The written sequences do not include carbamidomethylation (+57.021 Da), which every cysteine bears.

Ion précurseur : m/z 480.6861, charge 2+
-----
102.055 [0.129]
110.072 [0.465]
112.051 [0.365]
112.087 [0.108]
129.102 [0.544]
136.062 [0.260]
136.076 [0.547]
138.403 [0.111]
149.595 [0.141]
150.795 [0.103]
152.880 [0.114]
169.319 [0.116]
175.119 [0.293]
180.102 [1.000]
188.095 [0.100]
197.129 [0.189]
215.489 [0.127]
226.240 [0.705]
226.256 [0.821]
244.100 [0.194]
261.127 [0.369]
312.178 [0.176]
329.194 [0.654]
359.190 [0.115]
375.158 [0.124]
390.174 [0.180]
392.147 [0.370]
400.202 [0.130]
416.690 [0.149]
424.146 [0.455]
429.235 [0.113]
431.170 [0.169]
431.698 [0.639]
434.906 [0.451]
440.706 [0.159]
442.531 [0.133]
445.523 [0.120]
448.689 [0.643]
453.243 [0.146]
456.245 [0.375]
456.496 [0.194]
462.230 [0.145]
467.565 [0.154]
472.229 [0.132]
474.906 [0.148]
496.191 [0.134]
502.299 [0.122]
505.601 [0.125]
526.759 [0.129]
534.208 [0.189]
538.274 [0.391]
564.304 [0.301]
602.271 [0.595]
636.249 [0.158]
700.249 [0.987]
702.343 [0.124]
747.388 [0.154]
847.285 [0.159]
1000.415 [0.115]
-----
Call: LM[Oxidation]GM[Oxidation]S[Phospho]PGR (high, 98%)
Molecular formula: C34H62N11O15PS2
Theoretical neutral mass: 959.3606 Da
Measured neutral mass: 959.358 Da
Order not shown by the fragments: G3-M4, P6-G7
Identified fragments:
-----
102.055 [0.129] = unknown
110.072 [0.465] = unknown
112.051 [0.365] = unknown
112.087 [0.108] = immonium R-NH3
129.102 [0.544] = unknown
136.062 [0.260] = unknown
136.076 [0.547] = unknown
138.403 [0.111] = unknown
149.595 [0.141] = unknown
150.795 [0.103] = unknown
152.880 [0.114] = unknown
169.319 [0.116] = unknown
175.119 [0.293] = y1
180.102 [1.000] = unknown
188.095 [0.100] = unknown
197.129 [0.189] = b2-CH4SO
215.489 [0.127] = unknown
226.240 [0.705] = unknown
226.256 [0.821] = unknown
244.100 [0.194] = unknown
261.127 [0.369] = b2
312.178 [0.176] = unknown
329.194 [0.654] = y3
359.190 [0.115] = unknown
375.158 [0.124] = y7-H3PO4^2
390.174 [0.180] = unknown
392.147 [0.370] = y7-CH4SO^2
400.202 [0.130] = unknown
416.690 [0.149] = unknown
424.146 [0.455] = y7^2
429.235 [0.113] = unknown
431.170 [0.169] = unknown
431.698 [0.639] = parent-H3PO4^2
434.906 [0.451] = unknown
440.706 [0.159] = unknown
442.531 [0.133] = unknown
445.523 [0.120] = unknown
448.689 [0.643] = parent-CH4SO^2
453.243 [0.146] = unknown
456.245 [0.375] = unknown
456.496 [0.194] = unknown
462.230 [0.145] = unknown
467.565 [0.154] = unknown
472.229 [0.132] = unknown
474.906 [0.148] = unknown
496.191 [0.134] = y4
502.299 [0.122] = unknown
505.601 [0.125] = unknown
526.759 [0.129] = unknown
534.208 [0.189] = b5-H3PO4
538.274 [0.391] = unknown
564.304 [0.301] = unknown
602.271 [0.595] = y6-H3PO4
636.249 [0.158] = y6-CH4SO
700.249 [0.987] = y6
702.343 [0.124] = unknown
747.388 [0.154] = unknown
847.285 [0.159] = y7
1000.415 [0.115] = unknown
-----

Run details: organism=Arabidopsis thaliana. Sample conditions: strain: Col-0; genotype: wild type; material: shoot; treatment: abscisic acid (ABA); dose: 50 µM; time: 90 min; extract: phosphopeptide enrichment (HAMMOC). Enzymatic digestion was performed using trypsin. Acquired on Q Exactive with HCD.